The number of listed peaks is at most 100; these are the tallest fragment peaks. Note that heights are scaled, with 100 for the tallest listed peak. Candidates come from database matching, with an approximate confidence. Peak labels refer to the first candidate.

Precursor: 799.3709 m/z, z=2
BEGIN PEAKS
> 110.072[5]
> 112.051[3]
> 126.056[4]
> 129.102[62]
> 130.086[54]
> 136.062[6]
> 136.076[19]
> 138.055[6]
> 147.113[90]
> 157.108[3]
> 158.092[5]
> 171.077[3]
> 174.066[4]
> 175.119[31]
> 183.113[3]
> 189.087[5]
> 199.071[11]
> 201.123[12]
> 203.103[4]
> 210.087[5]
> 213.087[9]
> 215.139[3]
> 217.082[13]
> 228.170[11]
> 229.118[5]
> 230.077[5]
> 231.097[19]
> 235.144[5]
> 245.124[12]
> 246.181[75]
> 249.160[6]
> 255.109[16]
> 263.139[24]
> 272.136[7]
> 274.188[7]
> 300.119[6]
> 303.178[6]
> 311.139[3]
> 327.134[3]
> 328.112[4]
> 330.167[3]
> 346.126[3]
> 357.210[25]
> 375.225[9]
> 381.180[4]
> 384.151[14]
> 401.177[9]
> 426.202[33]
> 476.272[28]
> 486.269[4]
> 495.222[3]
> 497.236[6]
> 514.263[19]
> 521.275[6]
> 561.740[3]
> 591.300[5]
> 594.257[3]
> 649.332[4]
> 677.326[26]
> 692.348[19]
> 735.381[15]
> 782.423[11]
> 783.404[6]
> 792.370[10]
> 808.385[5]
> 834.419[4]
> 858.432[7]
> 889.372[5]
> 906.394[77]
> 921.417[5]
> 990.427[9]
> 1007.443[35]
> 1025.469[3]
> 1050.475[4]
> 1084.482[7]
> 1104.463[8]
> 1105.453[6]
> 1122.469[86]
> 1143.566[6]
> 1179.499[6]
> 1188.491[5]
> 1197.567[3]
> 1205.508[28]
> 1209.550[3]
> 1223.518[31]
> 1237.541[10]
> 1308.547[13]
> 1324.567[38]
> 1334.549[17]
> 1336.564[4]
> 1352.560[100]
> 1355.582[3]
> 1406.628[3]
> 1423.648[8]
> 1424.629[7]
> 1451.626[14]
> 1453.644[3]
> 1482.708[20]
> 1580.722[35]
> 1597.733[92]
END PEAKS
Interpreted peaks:
* 1352.560 = b11
* 1597.733 = prec
* 147.113 = y1
* 1122.469 = b9
* 906.394 = b7
* 246.181 = y2
* 129.102 = y1-H2O
* 130.086 = y1-NH3
* 1324.567 = a11
* 1007.443 = b8
* 1223.518 = b10
* 476.272 = y4
* 1205.508 = b10-H2O
* 677.326 = b5
* 357.210 = y3-H2O
* 1482.708 = y12
* 136.076 = Y immonium
* 231.097 = internal TE
* 514.263 = b4
* 692.348 = y6
* 1334.549 = b11-H2O
* 255.109 = b2-NH3
* 384.151 = b3-NH3
* 1451.626 = b12
* 217.082 = internal DT
* 201.123 = internal EV-CO
* 228.170 = y2-H2O
* 199.071 = internal DT-H2O
* 375.225 = y3
* 401.177 = b3
* 213.087 = internal TE-H2O
* 1104.463 = b9-H2O
* 272.136 = b2
* 1084.482 = y9
* 1105.453 = b9-NH3
* 497.236 = b4-NH3
* 229.118 = internal EV
* 189.087 = internal DT-CO
* 921.417 = y8
* 591.300 = y5
* 889.372 = b7-NH3
* 230.077 = internal ND
* 328.112 = internal DTE-H2O
* 486.269 = a4
* 203.103 = internal TE-CO
* 649.332 = a5
* 561.740 = b9++
* 495.222 = b8-H2O++
* 346.126 = internal DTE
* 330.167 = internal TEV
* 1197.567 = y10
Assignment: DRELYNDTDTEVK
Certainty: 0.99
Formula: C66H104N18O28 | Calculated monoisotopic mass: 1596.7267 Da | Precursor mass error: +0.3 ppm | Bonds covered: 11 of 12 | Measured neutral mass: 1596.727 Da | Stretches of unproven order: N6-D7

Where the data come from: Organisms in this study: Spodoptera frugiperda and Trichoplusia ni. Experimental condition: strain: Sf21; material: cells; extract: tryptic peptides, high pH reversed-phase prefractionated; method: MaxQuant Andromeda peak list, HCD FTMS. The protein sample was treated with trypsin for digestion. Multiply charged fragments may be listed at their singly charged m/z, since the data were charge-deconvoluted.